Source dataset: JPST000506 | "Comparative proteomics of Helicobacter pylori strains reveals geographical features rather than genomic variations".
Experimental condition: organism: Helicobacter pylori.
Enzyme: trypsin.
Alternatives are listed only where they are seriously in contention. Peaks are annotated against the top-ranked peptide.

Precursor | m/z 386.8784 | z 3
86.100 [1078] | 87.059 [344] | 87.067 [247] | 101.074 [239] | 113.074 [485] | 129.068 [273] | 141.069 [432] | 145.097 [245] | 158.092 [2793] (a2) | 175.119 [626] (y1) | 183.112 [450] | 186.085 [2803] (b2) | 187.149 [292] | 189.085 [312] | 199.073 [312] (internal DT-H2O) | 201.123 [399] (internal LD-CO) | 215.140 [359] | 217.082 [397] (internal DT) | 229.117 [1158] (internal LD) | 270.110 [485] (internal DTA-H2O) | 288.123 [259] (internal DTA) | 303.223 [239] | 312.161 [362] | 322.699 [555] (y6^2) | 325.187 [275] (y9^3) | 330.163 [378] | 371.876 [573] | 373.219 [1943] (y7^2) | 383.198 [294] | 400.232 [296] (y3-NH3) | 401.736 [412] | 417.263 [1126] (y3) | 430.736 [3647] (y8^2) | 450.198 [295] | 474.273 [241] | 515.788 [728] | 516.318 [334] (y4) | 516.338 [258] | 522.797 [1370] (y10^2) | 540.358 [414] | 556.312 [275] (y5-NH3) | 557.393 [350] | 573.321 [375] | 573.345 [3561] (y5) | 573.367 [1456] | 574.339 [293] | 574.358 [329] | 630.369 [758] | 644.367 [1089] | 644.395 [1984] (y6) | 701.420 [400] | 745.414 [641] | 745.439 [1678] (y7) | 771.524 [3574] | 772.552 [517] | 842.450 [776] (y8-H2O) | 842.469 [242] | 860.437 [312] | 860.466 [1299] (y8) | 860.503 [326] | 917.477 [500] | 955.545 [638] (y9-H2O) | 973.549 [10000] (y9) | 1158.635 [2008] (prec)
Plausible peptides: {"[Carbamidomethyl]-GALDTAGVNKR": "85%", "another sequence or form": "15%"}
Modified residues: carbamidomethylation on the N-terminus
Precursor mass error: -1.6 ppm
Share of listed intensity explained: 67%
Cleavages seen: 9 of 10
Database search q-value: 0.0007
Precursor neutral mass: 1157.613 Da